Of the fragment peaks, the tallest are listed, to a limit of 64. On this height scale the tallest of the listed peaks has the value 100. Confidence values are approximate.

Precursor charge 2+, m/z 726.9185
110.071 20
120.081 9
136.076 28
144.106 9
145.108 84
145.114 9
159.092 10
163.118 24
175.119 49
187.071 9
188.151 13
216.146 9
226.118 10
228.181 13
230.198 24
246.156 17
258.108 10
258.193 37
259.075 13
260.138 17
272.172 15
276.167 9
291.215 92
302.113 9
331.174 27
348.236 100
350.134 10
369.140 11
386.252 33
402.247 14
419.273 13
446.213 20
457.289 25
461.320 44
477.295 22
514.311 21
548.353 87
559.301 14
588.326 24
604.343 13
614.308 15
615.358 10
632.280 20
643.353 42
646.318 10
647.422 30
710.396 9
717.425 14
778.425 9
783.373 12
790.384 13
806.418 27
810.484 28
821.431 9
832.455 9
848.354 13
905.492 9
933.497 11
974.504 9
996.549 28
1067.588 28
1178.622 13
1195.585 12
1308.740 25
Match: [iTRAQ4plex]-LQAGEYVSLGK[iTRAQ4plex], 0.99
Modified residues: an iTRAQ 4-plex tag on the N-terminus and an iTRAQ 4-plex tag on K11 | Monoisotopic mass: 1451.8228 Da | Precursor error: -0.2 ppm | Matched intensity: 59% | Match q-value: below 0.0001 | Observed mass: 1451.822 Da | Stretches of unproven order: none
Peak assignments:
mz,ion
348.236,y2
291.215,y1
548.353,y4
145.108,intact tag
461.320,y3
643.353,b5
258.193,b1
386.252,b2
647.422,y5
136.076,imm. Y
810.484,y6
996.549,y8
1067.588,y9
806.418,b6
457.289,b3
230.198,a1
514.311,b4
1178.622,y10-NH3
350.134,internal GEY
615.358,a5
258.108,internal AGE
187.071,internal GE
905.492,b7
778.425,a6
974.504,b8-H2O

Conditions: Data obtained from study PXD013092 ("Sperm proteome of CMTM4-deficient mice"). The sample was sourced from Mus musculus. Recorded for this sample: material: sperm; itraq mix: Cmtm4 knockout and wild type. The proteins underwent trypsin digestion. MS instrument: Q Exactive.